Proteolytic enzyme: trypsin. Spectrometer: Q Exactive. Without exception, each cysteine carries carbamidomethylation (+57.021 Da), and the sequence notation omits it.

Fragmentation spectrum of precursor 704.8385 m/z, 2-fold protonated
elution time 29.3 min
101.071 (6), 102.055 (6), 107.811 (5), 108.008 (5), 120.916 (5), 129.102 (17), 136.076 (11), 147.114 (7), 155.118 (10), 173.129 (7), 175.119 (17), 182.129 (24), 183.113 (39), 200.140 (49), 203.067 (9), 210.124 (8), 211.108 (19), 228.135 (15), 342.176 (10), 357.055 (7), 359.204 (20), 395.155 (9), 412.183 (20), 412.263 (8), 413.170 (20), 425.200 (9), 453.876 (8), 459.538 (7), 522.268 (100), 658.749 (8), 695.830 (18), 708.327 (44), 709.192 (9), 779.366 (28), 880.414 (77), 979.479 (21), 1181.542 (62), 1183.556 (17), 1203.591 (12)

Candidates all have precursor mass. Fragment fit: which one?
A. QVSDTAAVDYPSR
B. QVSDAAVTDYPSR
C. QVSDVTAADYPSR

The answer is C.

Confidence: almost certain
Peak identities: a1 at 101.071, imm. Y at 136.076, y1 at 175.119, a2 at 200.140, int SD at 203.067, b2-H2O at 210.124, b2-NH3 at 211.108, b2 at 228.135, y3-NH3 at 342.176, y3 at 359.204, b4-H2O at 412.183, b4-NH3 at 413.170, y4 at 522.268, precursor-H2O²⁺ at 695.830, y6 at 708.327, y7 at 779.366, y8 at 880.414, y9 at 979.479, y11 at 1181.542